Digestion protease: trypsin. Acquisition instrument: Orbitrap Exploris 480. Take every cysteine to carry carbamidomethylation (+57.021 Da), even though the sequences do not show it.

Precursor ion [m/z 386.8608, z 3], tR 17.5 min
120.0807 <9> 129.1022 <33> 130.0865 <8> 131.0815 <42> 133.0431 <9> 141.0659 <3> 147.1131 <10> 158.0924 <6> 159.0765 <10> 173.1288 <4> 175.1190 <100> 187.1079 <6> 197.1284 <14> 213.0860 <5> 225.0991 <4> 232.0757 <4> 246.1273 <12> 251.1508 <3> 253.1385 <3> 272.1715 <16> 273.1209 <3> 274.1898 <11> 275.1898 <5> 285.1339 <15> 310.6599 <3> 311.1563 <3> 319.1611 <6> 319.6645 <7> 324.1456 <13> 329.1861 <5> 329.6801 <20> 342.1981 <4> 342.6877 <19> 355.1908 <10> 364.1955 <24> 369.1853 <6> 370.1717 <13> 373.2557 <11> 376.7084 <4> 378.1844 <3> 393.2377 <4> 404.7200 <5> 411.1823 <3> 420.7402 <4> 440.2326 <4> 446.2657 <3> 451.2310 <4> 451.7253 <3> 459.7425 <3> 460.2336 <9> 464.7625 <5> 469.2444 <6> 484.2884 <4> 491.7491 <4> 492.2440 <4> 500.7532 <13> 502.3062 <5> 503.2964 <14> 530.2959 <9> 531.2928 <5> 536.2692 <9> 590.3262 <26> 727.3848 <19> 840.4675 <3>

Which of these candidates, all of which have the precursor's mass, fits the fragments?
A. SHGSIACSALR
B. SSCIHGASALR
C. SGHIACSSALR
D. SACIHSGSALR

SACIHSGSALR, listed as D. The b and y ion matches total 4 for A, 3 for B, 3 for C and 10 for D.

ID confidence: 0.99
Fragment annotation: 131.0815 [a2], 133.0431 [imm C(cam)], 141.0659 [b2-H2O], 158.0924 [y1-NH3], 159.0765 [b2], 175.1190 [y1], 225.0991 [int HS], 232.0757 [int AC], 251.1508 [int IH], 355.1908 [y7-H2O^2], 364.1955 [y7^2], 411.1823 [int CIH], 420.7402 [y8^2], 491.7491 [y9-H2O^2], 492.2440 [y9-NH3^2], 500.7532 [y9^2], 503.2964 [y5], 536.2692 [y10^2], 590.3262 [y6], 727.3848 [y7], 840.4675 [y8]